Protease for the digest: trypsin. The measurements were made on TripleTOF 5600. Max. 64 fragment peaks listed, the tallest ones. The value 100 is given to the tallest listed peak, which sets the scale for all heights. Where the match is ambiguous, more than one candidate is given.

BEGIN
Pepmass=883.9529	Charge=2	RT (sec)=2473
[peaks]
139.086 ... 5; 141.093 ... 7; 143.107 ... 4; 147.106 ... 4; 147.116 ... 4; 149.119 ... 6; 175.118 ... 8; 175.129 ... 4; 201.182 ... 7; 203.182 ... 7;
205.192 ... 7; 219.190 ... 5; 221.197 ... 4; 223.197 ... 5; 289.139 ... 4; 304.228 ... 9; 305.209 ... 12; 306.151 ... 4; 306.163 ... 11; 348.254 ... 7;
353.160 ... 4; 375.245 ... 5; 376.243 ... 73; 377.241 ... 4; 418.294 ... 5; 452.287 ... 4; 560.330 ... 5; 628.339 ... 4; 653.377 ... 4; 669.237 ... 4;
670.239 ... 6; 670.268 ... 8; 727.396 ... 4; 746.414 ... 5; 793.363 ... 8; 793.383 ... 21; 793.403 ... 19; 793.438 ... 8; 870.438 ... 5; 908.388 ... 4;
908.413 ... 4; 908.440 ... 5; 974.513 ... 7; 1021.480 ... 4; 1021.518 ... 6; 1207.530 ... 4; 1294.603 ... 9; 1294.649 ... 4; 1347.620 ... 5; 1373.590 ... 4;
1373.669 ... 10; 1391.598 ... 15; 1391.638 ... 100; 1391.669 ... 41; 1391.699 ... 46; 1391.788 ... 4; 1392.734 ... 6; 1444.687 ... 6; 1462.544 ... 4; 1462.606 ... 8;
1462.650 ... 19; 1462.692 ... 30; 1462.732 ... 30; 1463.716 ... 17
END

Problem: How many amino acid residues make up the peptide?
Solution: A total of 13 residues.

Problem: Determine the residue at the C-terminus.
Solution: Arginine, R.

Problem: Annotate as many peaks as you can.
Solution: y1 +R (175.118), y2 +M (306.163), y7 (793.383), y8 +D (908.413), y9 +I (1021.480), y11 +SW (1294.603), y12 +P (1391.669), b1 +[+304.2054]-A (376.243), b3 +PS (560.330), b4 +W (746.414), b6 +ID (974.513), y12-18 (1373.669), a1 (348.254), tag ion (305.209)

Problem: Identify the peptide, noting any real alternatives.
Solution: [+304.2054]-APSWIDTGLSEMR
ID confidence: 99%
Runners-up: nothing close

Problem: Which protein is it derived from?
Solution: Alpha-crystallin B chain (CRYAB, A0ABI7Z4K2), residues 100 to 112.

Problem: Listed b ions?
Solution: b1, b3, b4 and b6.

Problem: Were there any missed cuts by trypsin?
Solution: No, none.